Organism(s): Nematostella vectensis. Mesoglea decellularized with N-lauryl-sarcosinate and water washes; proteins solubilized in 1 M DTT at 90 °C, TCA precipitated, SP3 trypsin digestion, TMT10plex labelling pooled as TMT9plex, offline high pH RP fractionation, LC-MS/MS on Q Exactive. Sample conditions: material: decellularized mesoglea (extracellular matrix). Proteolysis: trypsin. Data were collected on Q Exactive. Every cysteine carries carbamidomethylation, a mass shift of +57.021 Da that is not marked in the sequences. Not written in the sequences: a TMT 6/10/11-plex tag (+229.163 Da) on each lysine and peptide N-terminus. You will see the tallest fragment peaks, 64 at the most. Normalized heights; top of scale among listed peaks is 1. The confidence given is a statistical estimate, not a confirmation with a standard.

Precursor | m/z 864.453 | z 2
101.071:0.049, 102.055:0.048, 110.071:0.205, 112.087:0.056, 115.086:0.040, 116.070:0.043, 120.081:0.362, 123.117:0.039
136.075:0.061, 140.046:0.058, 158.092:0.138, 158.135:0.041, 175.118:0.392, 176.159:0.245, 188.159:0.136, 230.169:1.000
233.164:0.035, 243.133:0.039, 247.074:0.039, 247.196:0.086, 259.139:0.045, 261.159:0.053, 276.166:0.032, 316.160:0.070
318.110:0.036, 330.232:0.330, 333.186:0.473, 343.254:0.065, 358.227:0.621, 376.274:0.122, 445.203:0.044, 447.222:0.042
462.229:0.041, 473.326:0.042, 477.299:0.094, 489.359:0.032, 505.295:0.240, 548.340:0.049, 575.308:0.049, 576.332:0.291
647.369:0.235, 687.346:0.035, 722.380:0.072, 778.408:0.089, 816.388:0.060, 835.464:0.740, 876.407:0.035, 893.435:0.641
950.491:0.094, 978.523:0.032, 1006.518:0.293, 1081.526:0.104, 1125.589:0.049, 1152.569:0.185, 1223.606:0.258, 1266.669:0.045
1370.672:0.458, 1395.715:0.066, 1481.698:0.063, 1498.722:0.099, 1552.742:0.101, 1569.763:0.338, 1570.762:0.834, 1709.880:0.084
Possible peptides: {"QFAAMDLFLEGTR": "99%"}
PTMs: only the fixed ones | Elemental formula: C75[13C]4H123N18[15N]O22S | Calculated monoisotopic mass: 1726.8915 Da | Backbone bonds with an ion: 12 of 12 | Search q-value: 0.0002 | Source protein: Uncharacterized protein (NEMVEDRAFT_v1g242957, A7S599) | Species: Nematostella vectensis | Order not fixed by the main ion series: none
Matched peaks: 175.118 = y1+, 276.166 = y2+, 333.186 = y3+, 462.229 = y4+, 575.308 = y5+, 722.380 = y6+, 835.464 = y7+, 950.491 = y8+, 1081.526 = y9+, 1152.569 = y10+, 1223.606 = y11+, 1370.672 = y12+, 358.227 = b1+, 505.295 = b2+, 576.332 = b3+, 647.369 = b4+, 778.408 = b5+, 893.435 = b6+, 1006.518 = b7+, 1266.669 = b9+, 1395.715 = b10+, 158.092 = y1-NH3+, 259.139 = y2-NH3+, 316.160 = y3-NH3+, 445.203 = y4-NH3+, 876.407 = b6-NH3+, 330.232 = a1+, 477.299 = a2+, 548.340 = a3+, 978.523 = a7+, 233.164 = internal LF-CO, 243.133 = internal LE, 247.074 = internal MD, 261.159 = internal LF, 318.110 = internal AMD, 447.222 = internal FLEG, 101.071 = imm(Q), 102.055 = imm(E), 112.087 = imm(R-NH3), 120.081 = imm(F), 230.169 = intact tag